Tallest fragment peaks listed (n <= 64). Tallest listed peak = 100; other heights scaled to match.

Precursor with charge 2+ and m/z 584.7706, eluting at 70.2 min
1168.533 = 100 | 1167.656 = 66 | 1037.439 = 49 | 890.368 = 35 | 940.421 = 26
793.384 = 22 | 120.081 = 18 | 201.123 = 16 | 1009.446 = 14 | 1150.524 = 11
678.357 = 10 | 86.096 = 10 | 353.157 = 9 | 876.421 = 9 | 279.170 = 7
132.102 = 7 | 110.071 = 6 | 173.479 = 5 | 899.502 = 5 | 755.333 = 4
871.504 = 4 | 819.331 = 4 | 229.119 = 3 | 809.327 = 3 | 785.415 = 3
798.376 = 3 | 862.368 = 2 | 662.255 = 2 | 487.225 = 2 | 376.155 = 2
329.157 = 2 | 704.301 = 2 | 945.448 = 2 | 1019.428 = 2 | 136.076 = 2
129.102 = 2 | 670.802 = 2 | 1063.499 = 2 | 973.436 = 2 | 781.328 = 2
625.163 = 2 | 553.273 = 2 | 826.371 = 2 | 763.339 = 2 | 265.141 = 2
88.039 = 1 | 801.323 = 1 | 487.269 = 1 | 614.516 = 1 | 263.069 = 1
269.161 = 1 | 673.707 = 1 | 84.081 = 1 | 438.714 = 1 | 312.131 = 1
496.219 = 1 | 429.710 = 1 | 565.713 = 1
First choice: DLM(ox)DGRDAFL
Certainty: 0.99
Calculated mass: 1167.5230 Da
Precursor error: +3.1 ppm
Intensity explained: 71%
Backbone bonds with an ion: 7 of 9
Residues whose order the peaks leave open: D1-L2, G5-R6
Assignments:
- 86.096: imm. L/I
- 88.039: a1
- 120.081: imm. F
- 132.102: y1
- 201.123: a2
- 229.119: b2
- 263.069: internal M(ox)D
- 279.170: y2
- 329.157: internal DGR
- 376.155: b3
- 678.357: y6
- 704.301: b6
- 755.333: b7-64
- 793.384: y7
- 801.323: b7-18
- 819.331: b7
- 826.371: b8-64
- 862.368: a8
- 876.421: y8-64
- 890.368: b8
- 940.421: y8
- 973.436: b9-64
- 1009.446: a9
- 1019.428: b9-18
- 1037.439: b9
- 1168.533: prec

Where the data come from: Sampled organism(s): Homo sapiens. The sample: run type: fraction series; strain: SK-N-MC expressing HLA-A*02:01; material: cells; health: Ewing sarcoma; treatment: untreated; extract: HLA class I peptides (bb7.2 immunoprecipitation); fraction: 7. These peptides were analyzed without prior protease digestion. Tandem mass spectra were obtained on Orbitrap Fusion.